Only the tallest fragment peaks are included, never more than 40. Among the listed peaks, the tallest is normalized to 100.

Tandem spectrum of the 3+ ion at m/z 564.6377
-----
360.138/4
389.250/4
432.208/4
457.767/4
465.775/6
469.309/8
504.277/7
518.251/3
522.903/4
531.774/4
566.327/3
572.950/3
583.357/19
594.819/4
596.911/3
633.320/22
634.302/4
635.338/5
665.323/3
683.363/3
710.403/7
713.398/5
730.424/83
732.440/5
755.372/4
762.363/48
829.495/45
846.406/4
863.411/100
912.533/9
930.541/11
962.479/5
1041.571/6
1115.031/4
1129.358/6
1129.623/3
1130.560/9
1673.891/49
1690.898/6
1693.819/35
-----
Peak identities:
360.138  TEE internal
389.250  y2
432.208  y6^2
465.775  b9^2
469.309  b5
504.277  y3
566.327  b6-NH3
583.357  b6
594.819  b11^2
633.320  y4
713.398  b7-NH3
730.424  b7
762.363  y5
829.495  b8
863.411  y6
912.533  b9-H2O
930.541  b9
962.479  y7
1041.571  b10-H2O
First choice: KGVAINFVTEEDK(hib)R
Match confidence: 0.90
Elemental formula: C74H122N20O25
Precursor error: +1.3 ppm
Explained intensity: 70%
Backbone bonds with an ion: 8 of 13
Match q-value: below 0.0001
Precursor neutral mass: 1690.891 Da

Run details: Sample organism: Mus musculus. The sample: material: kidney. Proteolysis: trypsin. Instrument for these spectra: timsTOF Pro. Fragment m/z values are singly charged equivalents where a charge could be assigned, and as recorded otherwise.